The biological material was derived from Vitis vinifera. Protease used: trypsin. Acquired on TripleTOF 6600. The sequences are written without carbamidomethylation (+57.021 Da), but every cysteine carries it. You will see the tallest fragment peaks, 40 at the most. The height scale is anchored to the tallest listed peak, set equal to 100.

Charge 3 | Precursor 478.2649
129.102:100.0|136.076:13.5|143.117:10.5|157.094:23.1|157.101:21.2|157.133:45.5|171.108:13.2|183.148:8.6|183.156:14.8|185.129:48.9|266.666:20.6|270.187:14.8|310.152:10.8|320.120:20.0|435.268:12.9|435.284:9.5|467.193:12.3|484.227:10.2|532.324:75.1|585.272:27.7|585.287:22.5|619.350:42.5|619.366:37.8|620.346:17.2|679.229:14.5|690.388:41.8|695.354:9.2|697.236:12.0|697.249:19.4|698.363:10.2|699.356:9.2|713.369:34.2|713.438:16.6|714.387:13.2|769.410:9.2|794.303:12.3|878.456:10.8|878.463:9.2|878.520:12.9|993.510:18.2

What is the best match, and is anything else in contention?
1. GVLAVDSTASPFLR, 99%

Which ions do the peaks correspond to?
129.10	a2+
143.12	internal AV-CO
157.09	b2+
157.13	internal LA-CO
171.11	internal AV
185.13	internal LA
266.67	y4++
270.19	b3+
435.27	y3+
532.32	y4+
619.35	y5+
620.35	y5+ isotope
690.39	y6+
878.46	y8+
993.51	y9+

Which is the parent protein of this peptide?
Heparanase-like protein 1 (VvCHDp001098_0, A0A438HFU8), residues 470 to 483; number of other genes with the same peptide: 2.